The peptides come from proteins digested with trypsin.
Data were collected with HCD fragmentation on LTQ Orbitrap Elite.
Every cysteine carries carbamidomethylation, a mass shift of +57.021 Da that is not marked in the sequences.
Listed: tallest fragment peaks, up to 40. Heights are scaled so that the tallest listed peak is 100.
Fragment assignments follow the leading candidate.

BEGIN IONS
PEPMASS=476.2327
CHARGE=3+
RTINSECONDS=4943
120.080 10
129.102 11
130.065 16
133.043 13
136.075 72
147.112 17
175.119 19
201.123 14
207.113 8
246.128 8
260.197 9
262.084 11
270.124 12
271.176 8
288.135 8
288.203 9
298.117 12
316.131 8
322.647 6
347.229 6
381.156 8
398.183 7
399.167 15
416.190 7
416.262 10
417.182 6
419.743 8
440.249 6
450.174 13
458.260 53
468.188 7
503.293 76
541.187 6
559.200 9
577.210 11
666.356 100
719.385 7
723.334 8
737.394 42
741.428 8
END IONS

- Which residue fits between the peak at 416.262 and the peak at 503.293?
  Delta = 87.031; match: serine (S) (residue mass 87.032).

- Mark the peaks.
  y5 (666.356); y4 (503.293); Y immonium (136.075); y6 (737.394); y1 (175.119); b3-18 (399.167); C(cam) immonium (133.043); b2-18 (298.117); int TC (262.084); b4 (577.210); y3 (416.262); y2 (288.203); b4-18 (559.200); y2-17 (271.176); b2 (316.131); a2 (288.135); y6-18 (719.385); b3 (417.182)

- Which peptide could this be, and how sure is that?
  EWTCIAYSQLR [99%]